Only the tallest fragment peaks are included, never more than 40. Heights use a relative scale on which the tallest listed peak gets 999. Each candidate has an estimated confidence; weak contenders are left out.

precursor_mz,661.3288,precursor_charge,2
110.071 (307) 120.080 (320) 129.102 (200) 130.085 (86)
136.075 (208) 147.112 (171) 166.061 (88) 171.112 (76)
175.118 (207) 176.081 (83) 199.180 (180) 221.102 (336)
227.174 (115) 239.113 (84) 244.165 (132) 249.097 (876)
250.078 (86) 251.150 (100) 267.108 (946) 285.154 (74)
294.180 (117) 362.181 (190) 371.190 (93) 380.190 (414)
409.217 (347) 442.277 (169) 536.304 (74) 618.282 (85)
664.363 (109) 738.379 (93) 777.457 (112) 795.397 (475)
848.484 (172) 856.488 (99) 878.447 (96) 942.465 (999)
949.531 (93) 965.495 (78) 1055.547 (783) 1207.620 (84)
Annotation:
175.118  y1
409.217  y3
738.379  y6
795.397  y7
942.465  y8
1055.547  y9
267.108  b2
380.190  b3
249.097  b2-H2O
362.181  b3-H2O
239.113  a2
251.150  int. HL
110.071  H immonium
120.080  F immonium
Best hit: EHLFGTLDFSR
Probability correct: 0.99
Chemical formula: C60H88N16O18
Monoisotopic mass: 1320.6463 Da
Error: -2.4 ppm
Bond coverage: 6 of 10
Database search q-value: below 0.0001
From protein: NAD(P)H oxidase (H2O2-forming) (MEDL_7909, A0A8S3QDP3)
Observed mass: 1320.643 Da

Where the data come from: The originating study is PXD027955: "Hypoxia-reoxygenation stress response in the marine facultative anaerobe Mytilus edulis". The sample derives from Mytilus edulis. Sample conditions: material: digestive gland mitochondria; extract: phosphoprotein enrichment; treatment: hypoxia-reoxygenation (10 min anoxia, 15 min reoxygenation). Proteolysis: trypsin. Instrument = Q Exactive.